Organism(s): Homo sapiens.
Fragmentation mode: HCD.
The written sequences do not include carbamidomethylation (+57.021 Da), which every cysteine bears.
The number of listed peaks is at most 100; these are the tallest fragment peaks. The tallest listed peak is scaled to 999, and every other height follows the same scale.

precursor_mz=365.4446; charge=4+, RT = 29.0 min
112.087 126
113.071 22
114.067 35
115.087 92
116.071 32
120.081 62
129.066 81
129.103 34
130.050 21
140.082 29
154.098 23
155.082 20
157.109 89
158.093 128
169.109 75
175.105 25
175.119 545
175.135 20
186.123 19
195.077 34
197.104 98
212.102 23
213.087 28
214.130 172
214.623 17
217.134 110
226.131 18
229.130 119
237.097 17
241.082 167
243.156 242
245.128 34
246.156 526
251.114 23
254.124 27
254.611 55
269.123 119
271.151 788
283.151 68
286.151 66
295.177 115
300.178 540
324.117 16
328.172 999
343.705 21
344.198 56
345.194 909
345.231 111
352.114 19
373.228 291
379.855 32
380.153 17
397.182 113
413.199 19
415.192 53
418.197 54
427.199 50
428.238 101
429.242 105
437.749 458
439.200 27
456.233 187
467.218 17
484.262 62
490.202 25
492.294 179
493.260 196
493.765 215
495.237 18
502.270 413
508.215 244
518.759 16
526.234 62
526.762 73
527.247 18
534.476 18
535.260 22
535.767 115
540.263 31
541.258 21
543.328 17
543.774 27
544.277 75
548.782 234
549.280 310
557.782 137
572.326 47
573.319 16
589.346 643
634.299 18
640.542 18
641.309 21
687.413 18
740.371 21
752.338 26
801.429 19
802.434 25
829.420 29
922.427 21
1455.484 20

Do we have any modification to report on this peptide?
No reportable modification.

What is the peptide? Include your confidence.
RGGGQEERPFVAR
P(correct): 0.99

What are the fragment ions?
imm(R-NH3) at 112.09 | imm(F) at 120.08 | y(1)-H2O at 157.11 | y(1)-NH3 at 158.09 | y(1) at 175.12 | b(2)-NH3 at 197.10 | b(2) at 214.13 | PF-CO internal at 217.13 | y(2)-NH3 at 229.13 | a(3) at 243.16 | PF internal at 245.13 | y(2) at 246.16 | b(3)-NH3 at 254.12 | b(3) at 271.15 | ER internal at 286.15 | y(5)(2+) at 295.18 | a(4) at 300.18 | b(4) at 328.17 | PFV internal at 344.20 | y(6)(2+) at 373.23 | EER-H2O internal at 397.18 | EER internal at 415.19 | b(8)-NH3(2+) at 427.20 | a(5) at 428.24 | y(7)(2+) at 437.75 | b(5)-NH3 at 439.20 | b(5) at 456.23 | y(4) at 492.29 | y(8)-H2O(2+) at 493.26 | y(8)-H2O(2+) 13C at 493.77 | y(8)(2+) at 502.27 | y(5)-NH3 at 572.33 | y(5) at 589.35

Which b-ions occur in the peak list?
b2, b3, b4 and b5.

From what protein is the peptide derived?
Ketosamine-3-kinase (FN3KRP, Q9HA64), residues 130 to 142.

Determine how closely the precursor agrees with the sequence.
Expected m/z 365.4445; deviation +0.4 ppm.